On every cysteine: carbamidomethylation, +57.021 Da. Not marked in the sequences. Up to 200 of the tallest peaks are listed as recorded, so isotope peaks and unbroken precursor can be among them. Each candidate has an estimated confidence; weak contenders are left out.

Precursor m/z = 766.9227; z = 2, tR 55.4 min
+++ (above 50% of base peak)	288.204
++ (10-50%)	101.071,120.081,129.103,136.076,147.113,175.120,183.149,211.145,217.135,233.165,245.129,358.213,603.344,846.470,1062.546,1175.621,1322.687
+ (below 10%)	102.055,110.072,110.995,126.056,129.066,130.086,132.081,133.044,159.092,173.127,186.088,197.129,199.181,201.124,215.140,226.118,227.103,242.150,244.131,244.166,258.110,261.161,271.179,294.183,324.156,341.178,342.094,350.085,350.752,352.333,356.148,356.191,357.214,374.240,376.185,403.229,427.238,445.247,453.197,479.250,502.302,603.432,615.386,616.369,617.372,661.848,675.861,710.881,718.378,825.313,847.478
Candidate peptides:
1) LPFLSEKDISDIR	0.99
Elemental formula: C69H113N17O22; Theoretical neutral mass: 1531.8246 Da; Precursor mass error: +4.1 ppm; Backbone bonds with an ion: 9 of 12; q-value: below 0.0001; From protein: Pyruvate kinase (pyk, A0AAE6M8U2); Neutral mass: 1531.831 Da
Peak labels: 175.12 y1 | 288.20 y2 | 403.23 y3 | 603.34 y5 | 718.38 y6 | 846.47 y7 | 1062.55 y9 | 1175.62 y10 | 1322.69 y11 | 661.85 y11^2+ | 211.15 b2 | 358.21 b3 | 271.18 y2-17 | 479.25 y8-18^2+ | 183.15 a2 | 173.13 internal-LS-28 | 201.12 internal-LS | 217.14 internal-PF-28 | 233.17 internal-FL-28 | 244.13 internal-KD | 245.13 internal-PF | 261.16 internal-FL | 357.21 internal-KDI | 445.25 internal-PFLS | 102.06 Imm-E | 120.08 Imm-F | 847.48 y7 isotope

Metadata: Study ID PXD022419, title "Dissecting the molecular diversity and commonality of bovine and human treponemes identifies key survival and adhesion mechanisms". Sample conditions: material: cell pellet. The peptides result from digestion with trypsin. Spectra from Q Exactive.